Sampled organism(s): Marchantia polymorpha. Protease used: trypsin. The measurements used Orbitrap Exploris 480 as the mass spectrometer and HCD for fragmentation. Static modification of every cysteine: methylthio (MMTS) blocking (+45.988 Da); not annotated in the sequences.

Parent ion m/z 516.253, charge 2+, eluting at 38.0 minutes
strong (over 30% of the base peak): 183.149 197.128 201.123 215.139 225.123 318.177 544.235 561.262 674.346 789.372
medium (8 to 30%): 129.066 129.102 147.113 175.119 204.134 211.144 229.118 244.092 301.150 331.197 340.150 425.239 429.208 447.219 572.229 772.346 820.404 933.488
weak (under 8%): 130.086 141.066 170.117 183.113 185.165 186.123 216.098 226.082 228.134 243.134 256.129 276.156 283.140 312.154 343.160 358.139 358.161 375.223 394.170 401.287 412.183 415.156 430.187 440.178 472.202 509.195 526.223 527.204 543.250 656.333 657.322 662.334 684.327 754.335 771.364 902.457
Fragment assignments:
y1	147.113
y2	204.134
y3	318.177
y4	447.219
y5	561.262
y6	674.346
y7	789.372
y8	902.457
b2	243.134
b3	358.161
y1-H2O	129.102
y1-NH3	130.086
y2-H2O	186.123
y3-NH3	301.150
y4-H2O	429.208
y5-H2O	543.250
y5-NH3	544.235
y6-H2O	656.333
y6-NH3	657.322
y7-H2O	771.364
y7-NH3	772.346
b2-H2O	225.123
b3-H2O	340.150
a2	215.139
internal LD-CO	201.123
internal NE-CO	216.098
internal NE-H2O	226.082
internal IN	228.134
internal LD	229.118
internal NE	244.092
internal DIN	343.160
internal NENG	415.156
internal DINE	472.202
Peptide call: ELDINENGK - 99%
Molecular formula: C42H70N12O18
Monoisotopic mass: 1030.4931 Da
Share of listed intensity explained: 70%
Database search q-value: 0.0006
Protein: EF-hand domain-containing protein (AXG93_4491s1180, A0A176WQD5)